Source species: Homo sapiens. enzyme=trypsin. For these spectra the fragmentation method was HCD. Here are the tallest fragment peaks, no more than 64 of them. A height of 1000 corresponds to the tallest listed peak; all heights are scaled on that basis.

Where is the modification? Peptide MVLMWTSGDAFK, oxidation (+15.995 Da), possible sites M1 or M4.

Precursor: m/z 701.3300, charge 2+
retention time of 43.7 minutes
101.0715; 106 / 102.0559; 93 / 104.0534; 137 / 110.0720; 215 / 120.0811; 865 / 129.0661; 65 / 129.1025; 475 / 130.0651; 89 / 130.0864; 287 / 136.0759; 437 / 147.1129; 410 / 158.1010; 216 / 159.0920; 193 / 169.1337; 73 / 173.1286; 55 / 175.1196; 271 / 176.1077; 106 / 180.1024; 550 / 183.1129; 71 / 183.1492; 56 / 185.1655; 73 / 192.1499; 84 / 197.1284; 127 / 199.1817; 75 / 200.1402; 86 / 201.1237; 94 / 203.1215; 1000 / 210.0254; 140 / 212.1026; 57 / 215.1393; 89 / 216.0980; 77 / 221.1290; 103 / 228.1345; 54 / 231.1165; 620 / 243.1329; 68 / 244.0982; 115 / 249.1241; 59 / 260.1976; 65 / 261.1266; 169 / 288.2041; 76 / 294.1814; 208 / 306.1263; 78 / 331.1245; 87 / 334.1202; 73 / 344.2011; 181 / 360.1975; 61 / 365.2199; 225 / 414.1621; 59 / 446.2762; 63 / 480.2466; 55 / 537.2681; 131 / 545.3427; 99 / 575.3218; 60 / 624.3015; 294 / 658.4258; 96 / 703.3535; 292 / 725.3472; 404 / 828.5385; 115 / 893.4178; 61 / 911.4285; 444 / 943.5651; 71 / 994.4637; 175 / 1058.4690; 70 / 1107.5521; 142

Ion evidence (b2 at 231.1165, b3 at 344.2011 and y9 at 1058.4690) fits M4, not M1. The location is M4: MVLM[Oxidation]WTSGDAFK.

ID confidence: firm
Fragment matches: immonium M 104.0534 | immonium F 120.0811 | y1-H2O 129.1025 | y1-NH3 130.0864 | y1 147.1129 | immonium W 159.0920 | a2 203.1215 | b2 231.1165 | int(LM[Oxidation]) 261.1266 | y2 294.1814 | int(M[Oxidation]W-CO) 306.1263 | int(SGDA) 331.1245 | int(M[Oxidation]W) 334.1202 | b3 344.2011 | int(VLM[Oxidation]) 360.1975 | y3 365.2199 | y4 480.2466 | y5 537.2681 | y6 624.3015 | y7 725.3472 | y8-H2O 893.4178 | y8 911.4285 | y9-CH4SO 994.4637 | y9 1058.4690 | y10-CH4SO 1107.5521